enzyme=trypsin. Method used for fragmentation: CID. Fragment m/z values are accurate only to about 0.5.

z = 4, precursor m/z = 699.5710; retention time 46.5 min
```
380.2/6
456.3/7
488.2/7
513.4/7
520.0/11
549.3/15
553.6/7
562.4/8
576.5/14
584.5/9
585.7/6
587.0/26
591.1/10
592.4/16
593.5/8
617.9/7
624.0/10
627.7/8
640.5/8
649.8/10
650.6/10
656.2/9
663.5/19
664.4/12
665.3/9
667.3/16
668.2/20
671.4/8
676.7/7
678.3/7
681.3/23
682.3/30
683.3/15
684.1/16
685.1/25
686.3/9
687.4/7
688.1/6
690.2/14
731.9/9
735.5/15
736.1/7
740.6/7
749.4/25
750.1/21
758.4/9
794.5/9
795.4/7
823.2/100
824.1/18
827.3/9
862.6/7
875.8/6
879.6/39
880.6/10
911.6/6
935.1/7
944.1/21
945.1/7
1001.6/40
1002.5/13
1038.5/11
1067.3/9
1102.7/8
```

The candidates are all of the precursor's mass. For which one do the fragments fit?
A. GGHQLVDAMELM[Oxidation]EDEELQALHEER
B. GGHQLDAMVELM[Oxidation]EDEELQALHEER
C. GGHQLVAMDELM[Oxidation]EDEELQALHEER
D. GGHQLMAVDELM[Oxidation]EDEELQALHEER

C
Matching the b and y ions to the spectrum gives 18 for A, 15 for B, 23 for C and 19 for D.

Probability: 0.99
What each peak is:
  823.2 y13(2+)
  1001.6 y16(2+)
  879.6 y14(2+)
  587.0 y14(3+)
  685.1 y11(2+)
  749.4 y12(2+)
  944.1 y15(2+)
  668.2 y16(3+)
  663.5 b7
  592.4 b6
  549.3 y13(3+)
  576.5 b11(2+)
  1038.5 b10
  520.0 b10(2+)
  649.8 b12(2+)
  794.5 b8
  1067.3 y17(2+)
  627.7 y10(2+)
  1102.7 y18(2+)
  593.5 b6 M+1
  935.1 y15-H2O(2+)
  740.6 y12-H2O(2+)
  380.2 b4